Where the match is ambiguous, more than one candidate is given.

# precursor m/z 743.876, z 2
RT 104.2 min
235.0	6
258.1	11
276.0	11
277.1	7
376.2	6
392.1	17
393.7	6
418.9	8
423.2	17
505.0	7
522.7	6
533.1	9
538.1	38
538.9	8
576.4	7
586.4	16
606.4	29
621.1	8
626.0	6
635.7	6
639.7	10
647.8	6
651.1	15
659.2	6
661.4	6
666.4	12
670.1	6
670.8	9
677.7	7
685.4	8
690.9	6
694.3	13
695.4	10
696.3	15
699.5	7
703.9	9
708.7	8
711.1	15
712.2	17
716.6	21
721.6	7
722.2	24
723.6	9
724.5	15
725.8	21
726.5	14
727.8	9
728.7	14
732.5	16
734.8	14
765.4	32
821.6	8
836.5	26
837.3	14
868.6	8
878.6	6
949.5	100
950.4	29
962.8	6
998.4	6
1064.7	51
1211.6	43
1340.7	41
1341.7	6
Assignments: 276.0 = y2 +EQ, 423.2 = y3 +F, 538.1 = y4 +D, 651.1 = y5 +L, 722.2 = y6 +A, 821.6 = y7 +V, 666.4 = b3 +[+229.1629]-LC[+57.0215]Y, 765.4 = b4 +V, 836.5 = b5 +A, 949.5 = b6 +L, 1064.7 = b7 +D, 1211.6 = b8 +F, 1340.7 = b9 +E, 258.1 = y2-H2O, 734.8 = prec-H2O++, 538.9 = y4 isotope, 950.4 = b6 isotope, 1341.7 = b9 isotope
Sequence: [+229.1629]-LC[+57.0215]YVALDFEQ (near certain)
Monoisotopic mass: 1485.7377 Da; Explained intensity: 51%; Precursor neutral mass: 1485.737 Da; Specificity: one end was not made by the enzyme

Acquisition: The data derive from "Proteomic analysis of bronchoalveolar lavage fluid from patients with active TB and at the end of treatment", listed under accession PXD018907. The sample analysed here came from Homo sapiens. BALF supernatant filtered, concentrated, albumin/IgG depleted, acetone precipitated, FASP trypsin digestion, TMT 10-plex labelling, pooled, C18 StageTip high-pH fractionation (10 fractions); nanoLC C18, Orbitrap Fusion Lumos, positive DDA SPS-MS3. Sample conditions: material: bronchoalveolar lavage fluid supernatant; mixed groups: active TB pretreatment and end of treatment in one TMT set; extract: albumin and IgG depleted, C18 StageTip fractionated peptides; fraction: fraction 4. Cleavage enzyme: trypsin. Mass spectrometer: Orbitrap Fusion Lumos. Fragmentation method: CID. Fragments were measured at unit resolution, so match them within 0.5 m/z.